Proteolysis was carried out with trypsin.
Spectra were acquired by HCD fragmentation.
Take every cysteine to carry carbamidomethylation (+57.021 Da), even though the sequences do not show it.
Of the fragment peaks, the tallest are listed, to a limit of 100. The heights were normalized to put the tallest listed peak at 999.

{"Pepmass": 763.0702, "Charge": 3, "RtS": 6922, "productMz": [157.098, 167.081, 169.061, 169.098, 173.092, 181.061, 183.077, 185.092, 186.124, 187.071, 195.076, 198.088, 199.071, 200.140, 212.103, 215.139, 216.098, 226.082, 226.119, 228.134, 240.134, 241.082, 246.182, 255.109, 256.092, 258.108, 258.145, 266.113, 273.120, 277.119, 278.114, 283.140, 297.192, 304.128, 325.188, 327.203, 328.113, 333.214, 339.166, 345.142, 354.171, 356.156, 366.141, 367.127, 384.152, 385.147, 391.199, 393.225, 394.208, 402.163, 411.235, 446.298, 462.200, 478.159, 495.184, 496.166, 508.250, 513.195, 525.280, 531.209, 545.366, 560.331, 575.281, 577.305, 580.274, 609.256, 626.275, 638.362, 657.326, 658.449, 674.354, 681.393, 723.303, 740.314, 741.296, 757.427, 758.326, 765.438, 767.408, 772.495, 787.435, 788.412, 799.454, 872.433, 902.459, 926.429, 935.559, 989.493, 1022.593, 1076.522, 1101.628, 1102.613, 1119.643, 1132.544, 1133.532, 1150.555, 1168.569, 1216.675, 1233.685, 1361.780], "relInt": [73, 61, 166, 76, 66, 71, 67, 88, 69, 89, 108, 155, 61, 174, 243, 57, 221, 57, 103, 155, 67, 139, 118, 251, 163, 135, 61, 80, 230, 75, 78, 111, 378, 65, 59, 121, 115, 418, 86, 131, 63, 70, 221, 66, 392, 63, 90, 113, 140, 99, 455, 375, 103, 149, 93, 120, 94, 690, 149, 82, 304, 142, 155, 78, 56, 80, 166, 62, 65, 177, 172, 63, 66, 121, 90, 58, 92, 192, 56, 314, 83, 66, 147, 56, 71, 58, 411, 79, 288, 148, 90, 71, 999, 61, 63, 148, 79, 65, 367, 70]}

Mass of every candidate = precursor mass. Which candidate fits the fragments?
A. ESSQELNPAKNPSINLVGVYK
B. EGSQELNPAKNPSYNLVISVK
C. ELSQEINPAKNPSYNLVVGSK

B fits best. b and y ions matched to peaks: 0 for A, 20 for B and 0 for C.

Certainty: 0.99
Peak labels: internal PS-CO (157.098); internal PS-H2O (167.081); b(2)-H2O (169.061); internal PA (169.098); internal PS (185.092); b(2) (187.071); internal SQ-H2O (198.088); internal AK (200.140); internal NP (212.103); y(4)-NH3++ (215.139); internal SQ (216.098); internal LN (228.134); y(2) (246.182); internal GSQ-H2O (255.109); b(3)-H2O (256.092); internal QE (258.108); internal GSQ (273.120); internal YN (278.114); internal NPA (283.140); internal PAK (297.192); internal LNP (325.188); internal NLV (327.203); y(3) (333.214); internal SQE (345.142); b(4)-H2O (384.152); internal YNL (391.199); b(4) (402.163); internal NPAK (411.235); y(4) (446.298); internal NPSY (462.200); b(5)-H2O (513.195); b(5) (531.209); y(5) (545.366); y(10)++ (560.331); internal PSYNL (575.281); b(6)-H2O (626.275); y(6) (658.449); internal PSYNLV (674.354); y(12)++ (681.393); b(7) (758.326); y(14)++ (765.438); y(7) (772.495); b(9) (926.429); y(8) (935.559); y(9) (1022.593); y(10)-H2O (1101.628); y(10)-NH3 (1102.613); y(10) (1119.643); b(11)-H2O (1150.555); b(11) (1168.569); y(11) (1233.685); y(12) (1361.780)